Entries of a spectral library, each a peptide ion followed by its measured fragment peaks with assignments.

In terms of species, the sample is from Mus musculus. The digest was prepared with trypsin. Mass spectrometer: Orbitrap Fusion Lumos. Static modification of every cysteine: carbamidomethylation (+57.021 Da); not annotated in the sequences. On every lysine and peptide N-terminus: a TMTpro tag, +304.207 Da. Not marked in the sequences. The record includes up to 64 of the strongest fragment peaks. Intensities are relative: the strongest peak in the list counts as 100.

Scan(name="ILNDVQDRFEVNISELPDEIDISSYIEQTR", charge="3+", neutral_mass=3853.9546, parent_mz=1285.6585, ions=[
    (3699.82, 20),
    (3695.83, 13),
    (3095.51, 24, "y26"),
    (2753.35, 31, "y23"),
    (2077.08, 30, "b15"),
    (2049.08, 6, "a15"),
    (1948.03, 7, "b14"),
    (1920.96, 5),
    (1861.01, 8, "b13"),
    (1850.42, 10),
    (1833.01, 6, "a13"),
    (1779.88, 8),
    (1747.92, 30, "b12"),
    (1665.79, 39, "y14"),
    (1534.82, 9, "b10"),
    (1453.71, 39, "y12"),
    (1324.67, 15, "y11"),
    (1318.64, 5),
    (1211.59, 27, "y10"),
    (1102.60, 5, "b7"),
    (1096.56, 100, "y9"),
    (1060.57, 5),
    (1030.04, 10, "b15-H2O²⁺"),
    (983.48, 25, "y8"),
    (896.44, 15, "y7"),
    (859.52, 15, "b5"),
    (810.42, 5),
    (760.45, 31, "b4"),
    (645.43, 6, "b3"),
    (570.24, 24, "int. PDEID"),
    (552.23, 5),
    (533.27, 8, "y4"),
    (531.38, 8, "b2"),
    (455.21, 9, "int. ELPD"),
    (451.32, 11),
    (418.30, 48, "b1"),
    (404.22, 23, "y3"),
    (390.30, 26, "a1"),
    (387.20, 5, "y3-NH3"),
    (383.17, 5),
    (343.16, 7, "int. LND"),
    (342.13, 23, "int. PDE"),
    (340.15, 6),
    (338.13, 5, "int. SSY"),
    (323.22, 7),
    (305.21, 26, "whole tag"),
    (276.17, 7, "y2"),
    (259.14, 5, "y2-NH3"),
    (245.08, 5, "int. DE"),
    (232.18, 5),
    (230.17, 14),
    (230.11, 5, "int. QT"),
    (229.12, 5, "int. EV"),
    (228.13, 6, "int. LN"),
    (213.09, 14, "int. PD"),
    (212.10, 5, "int. QT-H2O"),
    (201.12, 5, "int. IS"),
    (200.14, 6, "int. LN-CO"),
    (185.09, 6, "int. PD-CO"),
    (175.12, 30, "y1"),
    (158.09, 6, "y1-NH3"),
    (138.05, 10),
    (136.08, 9, "Y immonium"),
    (120.08, 6, "F immonium")
])
Confidence in the match: 99%